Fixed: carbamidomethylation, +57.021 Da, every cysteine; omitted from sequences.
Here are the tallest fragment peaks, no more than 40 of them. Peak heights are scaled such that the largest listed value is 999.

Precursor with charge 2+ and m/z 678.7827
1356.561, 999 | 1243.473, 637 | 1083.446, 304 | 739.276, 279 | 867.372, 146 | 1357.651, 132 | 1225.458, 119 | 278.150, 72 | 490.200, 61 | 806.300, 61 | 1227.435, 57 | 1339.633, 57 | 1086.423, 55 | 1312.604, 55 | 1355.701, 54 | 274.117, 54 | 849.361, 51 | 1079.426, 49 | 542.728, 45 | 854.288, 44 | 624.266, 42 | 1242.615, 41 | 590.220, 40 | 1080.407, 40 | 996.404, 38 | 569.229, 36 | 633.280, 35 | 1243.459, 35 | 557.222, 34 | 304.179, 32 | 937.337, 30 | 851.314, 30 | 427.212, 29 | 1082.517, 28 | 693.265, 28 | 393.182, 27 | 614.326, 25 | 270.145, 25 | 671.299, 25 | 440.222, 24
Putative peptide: ICSEKGCEDMK [0.99]
Elemental formula: C52H89N15O21S3
Precursor mass error: -0.8 ppm
Cleavages seen: 7 of 10
From protein: Collagen alpha-5(VI) chain (Col6a5, A6H584)
Species: Mus musculus
Precursor neutral mass: 1355.551 Da
Order taken from the database: G6-E8, M10-K11
Peaks accounted for: 274.12 b2, 278.15 y2, 393.18 y3, 490.20 b4, 739.28 y6, 849.36 y7-H2O, 867.37 y7, 996.40 y8, 1079.43 b9, 1083.45 y9, 1225.46 y10-H2O, 1243.47 y10, 1356.56 parent

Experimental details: Organism: Mus musculus. Experimental condition: material: sperm from caudal epididymis; time: 8 weeks old; multiplexed genotypes: Tmem232 knockout and wild type. Protein digestion was performed with trypsin. Acquired on timsTOF Pro. Fragment m/z values are singly charged equivalents where a charge could be assigned, and as recorded otherwise.